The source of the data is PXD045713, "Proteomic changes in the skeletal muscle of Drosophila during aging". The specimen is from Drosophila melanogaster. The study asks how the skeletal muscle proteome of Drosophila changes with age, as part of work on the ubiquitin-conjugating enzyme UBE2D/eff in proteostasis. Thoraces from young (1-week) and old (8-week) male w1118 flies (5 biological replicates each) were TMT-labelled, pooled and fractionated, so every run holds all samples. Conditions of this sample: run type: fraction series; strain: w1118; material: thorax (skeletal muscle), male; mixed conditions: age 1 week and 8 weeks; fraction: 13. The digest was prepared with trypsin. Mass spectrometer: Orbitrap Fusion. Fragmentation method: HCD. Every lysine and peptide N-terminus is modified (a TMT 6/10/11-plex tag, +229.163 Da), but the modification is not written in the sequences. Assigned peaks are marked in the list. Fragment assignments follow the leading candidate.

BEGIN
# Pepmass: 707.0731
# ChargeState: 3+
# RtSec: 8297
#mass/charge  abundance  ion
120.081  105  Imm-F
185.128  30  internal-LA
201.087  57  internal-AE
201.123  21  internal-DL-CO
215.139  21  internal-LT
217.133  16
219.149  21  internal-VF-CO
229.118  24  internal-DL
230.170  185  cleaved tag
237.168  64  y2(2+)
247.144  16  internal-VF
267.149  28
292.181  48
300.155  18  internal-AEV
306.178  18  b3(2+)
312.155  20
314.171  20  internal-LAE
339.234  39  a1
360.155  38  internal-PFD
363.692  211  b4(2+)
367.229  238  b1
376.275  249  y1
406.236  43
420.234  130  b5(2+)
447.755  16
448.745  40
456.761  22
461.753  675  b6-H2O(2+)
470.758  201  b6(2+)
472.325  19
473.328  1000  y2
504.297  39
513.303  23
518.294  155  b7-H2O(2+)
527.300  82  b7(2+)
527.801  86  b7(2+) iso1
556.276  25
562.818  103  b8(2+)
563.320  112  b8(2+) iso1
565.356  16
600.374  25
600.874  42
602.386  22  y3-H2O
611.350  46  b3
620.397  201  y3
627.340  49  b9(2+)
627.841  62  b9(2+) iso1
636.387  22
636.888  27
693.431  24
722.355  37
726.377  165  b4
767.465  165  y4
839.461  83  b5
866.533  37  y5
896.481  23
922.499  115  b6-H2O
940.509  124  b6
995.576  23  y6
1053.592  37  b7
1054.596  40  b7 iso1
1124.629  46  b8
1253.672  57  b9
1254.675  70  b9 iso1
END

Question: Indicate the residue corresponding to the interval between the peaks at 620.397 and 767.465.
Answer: The separation is 147.068, consistent with phenylalanine (F) at residue mass 147.068.

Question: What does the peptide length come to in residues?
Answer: It has 14 residues.

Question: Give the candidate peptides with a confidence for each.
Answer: HPFDLTLAEVFFPK
Assignment confidence: firm, 99%